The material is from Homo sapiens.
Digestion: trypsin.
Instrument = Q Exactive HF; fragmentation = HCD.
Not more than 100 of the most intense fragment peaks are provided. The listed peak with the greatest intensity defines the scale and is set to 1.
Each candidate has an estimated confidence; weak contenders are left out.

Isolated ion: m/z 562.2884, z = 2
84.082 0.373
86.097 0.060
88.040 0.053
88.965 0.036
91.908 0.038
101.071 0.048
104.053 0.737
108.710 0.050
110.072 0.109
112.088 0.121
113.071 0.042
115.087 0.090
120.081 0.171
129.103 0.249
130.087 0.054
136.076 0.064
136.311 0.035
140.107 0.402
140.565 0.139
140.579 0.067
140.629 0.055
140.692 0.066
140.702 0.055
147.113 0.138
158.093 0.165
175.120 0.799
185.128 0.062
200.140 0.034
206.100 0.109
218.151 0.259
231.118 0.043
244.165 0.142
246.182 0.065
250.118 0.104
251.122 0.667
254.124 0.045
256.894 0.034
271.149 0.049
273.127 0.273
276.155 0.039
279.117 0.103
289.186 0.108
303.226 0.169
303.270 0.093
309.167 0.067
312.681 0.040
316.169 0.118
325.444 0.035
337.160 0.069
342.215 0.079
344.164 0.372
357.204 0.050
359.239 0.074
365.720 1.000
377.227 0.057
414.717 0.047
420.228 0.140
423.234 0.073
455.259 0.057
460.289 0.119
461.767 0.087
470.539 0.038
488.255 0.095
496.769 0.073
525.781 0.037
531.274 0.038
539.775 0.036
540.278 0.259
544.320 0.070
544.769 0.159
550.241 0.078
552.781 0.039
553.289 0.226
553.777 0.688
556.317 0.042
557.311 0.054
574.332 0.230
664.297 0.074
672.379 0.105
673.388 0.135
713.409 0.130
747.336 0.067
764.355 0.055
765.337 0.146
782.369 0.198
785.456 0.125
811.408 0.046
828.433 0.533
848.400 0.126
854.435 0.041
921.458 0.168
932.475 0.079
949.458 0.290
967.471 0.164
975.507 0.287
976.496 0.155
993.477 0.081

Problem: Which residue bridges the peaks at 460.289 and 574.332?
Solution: With a residue mass of 114.043, asparagine (N) matches the gap of 114.043.

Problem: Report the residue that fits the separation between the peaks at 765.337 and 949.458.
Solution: Observed difference: 184.121. Matching residue: lysine (K) with propionylation. Residue mass: 184.121.

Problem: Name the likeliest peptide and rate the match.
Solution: MFDRNTK(prop)R
Certainty: 0.90

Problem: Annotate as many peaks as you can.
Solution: 88.040 imm D | 104.053 imm M | 112.088 imm R-NH3 | 120.081 imm F | 158.093 y1-NH3+ | 175.120 y1+ | 251.122 a2+ | 279.117 b2+ | 342.215 y2-NH3+ | 357.204 y5-NH3++ | 359.239 y2+ | 365.720 y5++ | 414.717 y6-NH3++ | 423.234 y6++ | 460.289 y3+ | 488.255 y7-NH3++ | 496.769 y7++ | 550.241 b4+ | 553.289 p-H2O++ | 553.777 p-NH3++ | 556.317 y4-H2O+ | 557.311 y4-NH3+ | 574.332 y4+ | 713.409 y5-NH3+ | 765.337 b6+ | 828.433 y6-NH3+ | 921.458 a7+ | 949.458 b7+ | 975.507 y7-NH3+

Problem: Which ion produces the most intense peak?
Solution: It is y5++ at m/z 365.720: the last 5 residues (RNTKR), charge 2+.